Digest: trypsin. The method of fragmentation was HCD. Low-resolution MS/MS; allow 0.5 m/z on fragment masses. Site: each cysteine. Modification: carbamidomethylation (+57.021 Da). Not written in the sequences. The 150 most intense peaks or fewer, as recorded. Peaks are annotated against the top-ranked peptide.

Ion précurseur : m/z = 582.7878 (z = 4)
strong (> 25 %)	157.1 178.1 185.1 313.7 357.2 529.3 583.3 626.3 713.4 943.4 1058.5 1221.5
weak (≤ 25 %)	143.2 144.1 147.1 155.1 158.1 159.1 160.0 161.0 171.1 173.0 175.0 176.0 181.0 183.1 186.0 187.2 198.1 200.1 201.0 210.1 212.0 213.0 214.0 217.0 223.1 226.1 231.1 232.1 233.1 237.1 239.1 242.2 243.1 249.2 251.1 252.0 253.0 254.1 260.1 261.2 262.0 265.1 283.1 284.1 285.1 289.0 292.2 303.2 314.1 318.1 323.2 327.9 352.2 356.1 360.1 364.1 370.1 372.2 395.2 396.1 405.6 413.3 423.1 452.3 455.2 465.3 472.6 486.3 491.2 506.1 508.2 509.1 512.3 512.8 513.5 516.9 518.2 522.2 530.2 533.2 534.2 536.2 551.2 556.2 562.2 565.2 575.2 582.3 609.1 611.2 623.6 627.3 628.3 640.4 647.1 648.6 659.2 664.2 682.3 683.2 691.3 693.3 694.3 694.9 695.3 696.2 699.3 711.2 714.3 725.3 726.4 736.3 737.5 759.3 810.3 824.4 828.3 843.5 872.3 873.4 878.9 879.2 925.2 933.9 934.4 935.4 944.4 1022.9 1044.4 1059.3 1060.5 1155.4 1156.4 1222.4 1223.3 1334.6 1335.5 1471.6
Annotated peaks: 157.1 is a2 or y1-H2O | 175.0 is y1 | 185.1 is b2 | 265.1 is y4++ | 313.7 is y5++ | 357.2 is y6++ | 512.3 is y4-NH3 | 529.3 is y4 | 530.2 is y4 iso1 | 611.2 is y10++ | 626.3 is y5 | 627.3 is y5 iso1 | 693.3 is b12++ | 713.4 is y6 | 714.3 is y6 iso1 | 736.3 is y12++ | 828.3 is y7 | 878.9 is y15++ | 943.4 is y8 | 944.4 is y8 iso1 | 1022.9 is y17++ | 1058.5 is y9 | 1059.3 is y9 iso1 | 1221.5 is y10 | 1222.4 is y10 iso1 | 1334.6 is y11 | 1335.5 is y11 iso1 | 1471.6 is y12
Peptide call: ALVCQATLHIYDDDSPPKER
Confidence: very high
PTMs: only the fixed ones
Formula: C100H158N28O34S
Mass error: +0.2 ppm
Cleavages seen: 13 of 19
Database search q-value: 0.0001
Precursor neutral mass: 2327.122 Da
Residues whose order the peaks leave open: A1-L2, C4-Q5, A6-L8, P17-E19